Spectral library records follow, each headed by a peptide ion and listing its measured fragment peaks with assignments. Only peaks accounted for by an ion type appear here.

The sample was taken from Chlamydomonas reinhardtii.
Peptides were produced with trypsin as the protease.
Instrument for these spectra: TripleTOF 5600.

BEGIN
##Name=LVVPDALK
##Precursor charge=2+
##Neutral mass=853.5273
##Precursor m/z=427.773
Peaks
185.17,21 a(2)
213.16,26 b(2)
272.17,3 y(5)++
284.13,12 int(PDA)
331.24,14 y(3)
397.21,6 int(PDAL)
446.27,3 y(4)
525.30,6 y(5)-H2O
543.32,62 y(5)
642.39,100 y(6)
741.46,12 y(7)
END
Confidence in the match: almost certain, 99%